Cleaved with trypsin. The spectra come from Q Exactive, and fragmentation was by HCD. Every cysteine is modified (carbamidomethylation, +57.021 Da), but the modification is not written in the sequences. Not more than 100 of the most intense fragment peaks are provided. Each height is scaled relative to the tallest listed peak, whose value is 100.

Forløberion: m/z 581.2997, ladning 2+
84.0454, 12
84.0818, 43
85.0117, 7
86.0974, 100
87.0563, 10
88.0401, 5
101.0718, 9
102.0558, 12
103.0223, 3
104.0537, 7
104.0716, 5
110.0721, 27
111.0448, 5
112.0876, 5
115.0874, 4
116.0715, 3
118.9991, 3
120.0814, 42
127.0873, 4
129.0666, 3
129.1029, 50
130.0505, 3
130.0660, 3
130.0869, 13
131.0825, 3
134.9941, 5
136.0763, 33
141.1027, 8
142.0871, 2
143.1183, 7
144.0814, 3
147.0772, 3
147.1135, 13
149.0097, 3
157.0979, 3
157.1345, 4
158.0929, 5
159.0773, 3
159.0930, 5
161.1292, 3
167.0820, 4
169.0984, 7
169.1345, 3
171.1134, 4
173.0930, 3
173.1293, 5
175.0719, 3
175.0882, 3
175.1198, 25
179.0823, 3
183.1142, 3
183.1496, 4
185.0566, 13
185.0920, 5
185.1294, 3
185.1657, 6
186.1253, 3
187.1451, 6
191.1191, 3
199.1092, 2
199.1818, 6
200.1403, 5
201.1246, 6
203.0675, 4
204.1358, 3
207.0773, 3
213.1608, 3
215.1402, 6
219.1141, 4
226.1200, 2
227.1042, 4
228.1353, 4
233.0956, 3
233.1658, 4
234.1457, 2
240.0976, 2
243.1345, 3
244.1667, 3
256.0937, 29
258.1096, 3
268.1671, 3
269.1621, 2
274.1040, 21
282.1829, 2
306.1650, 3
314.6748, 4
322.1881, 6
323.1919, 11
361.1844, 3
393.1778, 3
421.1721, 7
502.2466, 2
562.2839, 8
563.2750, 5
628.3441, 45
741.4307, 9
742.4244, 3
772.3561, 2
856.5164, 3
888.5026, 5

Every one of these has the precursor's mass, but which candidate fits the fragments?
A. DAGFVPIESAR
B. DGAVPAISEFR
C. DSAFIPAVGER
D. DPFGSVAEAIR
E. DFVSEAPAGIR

DSAFIPAVGER, option C. Matched ions (b and y): 1 for A, 2 for B, 9 for C, 1 for D and 1 for E.

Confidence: 0.99
Peak annotations: 86.0974 imm(L/I), 628.3441 y6, 120.0814 imm(F), 256.0937 b3-H2O, 175.1198 y1, 274.1040 b3, 185.0566 b2-H2O, 102.0558 imm(E), 84.0454 imm(E-H2O), 741.4307 y7, 421.1721 b4, 888.5026 y8, 158.0929 y1-NH3, 112.0876 imm(R-NH3), 88.0401 a1, 228.1353 int(AVG), 314.6748 y6(2+), 203.0675 b2, 393.1778 a4, 306.1650 y6-NH3(2+), 361.1844 y3, 175.0719 a2, 268.1671 int(PAV), 282.1829 int(IPA)